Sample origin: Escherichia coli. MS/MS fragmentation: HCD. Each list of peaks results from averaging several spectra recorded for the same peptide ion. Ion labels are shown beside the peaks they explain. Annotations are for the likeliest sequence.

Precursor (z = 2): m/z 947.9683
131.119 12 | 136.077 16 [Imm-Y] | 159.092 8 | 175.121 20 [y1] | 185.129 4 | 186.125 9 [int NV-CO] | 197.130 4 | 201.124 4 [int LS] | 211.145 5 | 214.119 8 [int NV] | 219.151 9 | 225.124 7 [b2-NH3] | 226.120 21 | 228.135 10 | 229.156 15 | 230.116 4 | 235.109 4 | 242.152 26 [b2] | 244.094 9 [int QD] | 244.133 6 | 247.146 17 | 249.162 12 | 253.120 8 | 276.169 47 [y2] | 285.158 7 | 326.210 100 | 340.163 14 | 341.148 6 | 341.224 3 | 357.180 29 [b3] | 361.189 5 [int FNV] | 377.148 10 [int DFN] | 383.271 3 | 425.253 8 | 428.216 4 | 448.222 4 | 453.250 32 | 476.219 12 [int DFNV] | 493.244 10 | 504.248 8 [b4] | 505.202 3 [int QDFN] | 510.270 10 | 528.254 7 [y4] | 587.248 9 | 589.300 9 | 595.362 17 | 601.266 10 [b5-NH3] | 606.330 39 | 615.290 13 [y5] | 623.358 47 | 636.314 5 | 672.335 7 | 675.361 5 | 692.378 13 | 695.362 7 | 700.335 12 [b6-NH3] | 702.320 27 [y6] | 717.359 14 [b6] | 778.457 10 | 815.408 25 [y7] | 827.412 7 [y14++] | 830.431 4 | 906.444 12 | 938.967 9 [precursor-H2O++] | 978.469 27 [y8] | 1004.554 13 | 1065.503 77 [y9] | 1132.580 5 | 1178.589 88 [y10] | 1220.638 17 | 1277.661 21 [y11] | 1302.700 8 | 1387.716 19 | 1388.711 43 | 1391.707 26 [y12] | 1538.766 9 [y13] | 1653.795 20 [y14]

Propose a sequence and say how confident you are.
1. LQDFNVLSYLSSHDTR 99%